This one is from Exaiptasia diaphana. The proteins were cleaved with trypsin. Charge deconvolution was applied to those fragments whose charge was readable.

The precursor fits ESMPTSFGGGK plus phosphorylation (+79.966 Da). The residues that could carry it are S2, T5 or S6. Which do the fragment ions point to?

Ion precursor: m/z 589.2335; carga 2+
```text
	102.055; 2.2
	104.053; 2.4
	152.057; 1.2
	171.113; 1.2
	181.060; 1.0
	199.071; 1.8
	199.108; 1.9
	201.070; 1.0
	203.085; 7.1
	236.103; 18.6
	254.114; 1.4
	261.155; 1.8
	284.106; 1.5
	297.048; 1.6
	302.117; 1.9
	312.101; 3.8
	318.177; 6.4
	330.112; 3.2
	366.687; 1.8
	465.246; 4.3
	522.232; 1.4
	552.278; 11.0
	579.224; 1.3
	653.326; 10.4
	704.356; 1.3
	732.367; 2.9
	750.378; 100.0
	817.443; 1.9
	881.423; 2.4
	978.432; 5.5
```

S2 carries the modification: ES[Phospho]MPTSFGGGK. Modification at S2 explains y7 at 653.326, y8 at 750.378 and y9 at 881.423; modification at T5 does not. It is S2, and not S6, that fits y6 at 552.278, y7 at 653.326 and y8 at 750.378.

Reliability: 0.99
Peaks accounted for:
* 102.055 = a1
* 104.053 = Imm-M
* 171.113 = int(PT-CO)
* 199.071 = b2-H3PO4
* 199.108 = int(PT)
* 261.155 = y3
* 297.048 = b2
* 318.177 = y4
* 330.112 = b3-H3PO4
* 366.687 = y8-H2O 2+
* 465.246 = y5
* 552.278 = y6
* 653.326 = y7
* 732.367 = y8-H2O
* 750.378 = y8
* 881.423 = y9